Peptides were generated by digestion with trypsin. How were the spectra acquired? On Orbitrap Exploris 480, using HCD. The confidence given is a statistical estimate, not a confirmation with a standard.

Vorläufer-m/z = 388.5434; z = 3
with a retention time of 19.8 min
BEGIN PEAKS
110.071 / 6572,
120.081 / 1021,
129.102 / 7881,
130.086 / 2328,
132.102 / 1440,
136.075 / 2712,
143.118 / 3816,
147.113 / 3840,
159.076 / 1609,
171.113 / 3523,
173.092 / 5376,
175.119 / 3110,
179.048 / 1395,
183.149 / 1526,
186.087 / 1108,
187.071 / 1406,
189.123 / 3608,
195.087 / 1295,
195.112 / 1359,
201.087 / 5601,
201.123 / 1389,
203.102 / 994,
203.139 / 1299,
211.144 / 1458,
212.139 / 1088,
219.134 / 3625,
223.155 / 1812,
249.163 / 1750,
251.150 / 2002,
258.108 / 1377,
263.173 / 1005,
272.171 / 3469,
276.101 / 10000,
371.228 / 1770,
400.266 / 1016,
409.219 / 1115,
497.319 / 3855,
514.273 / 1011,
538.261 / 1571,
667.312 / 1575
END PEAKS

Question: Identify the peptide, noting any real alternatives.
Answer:
1. HLSAEEPKPR (99%)

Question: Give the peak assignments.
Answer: 110.07 -> imm. H, 175.12 -> y1, 223.16 -> a2, 249.16 -> y4^2, 251.15 -> b2, 272.17 -> y2, 400.27 -> y3, 409.22 -> b4, 497.32 -> y4, 538.26 -> b5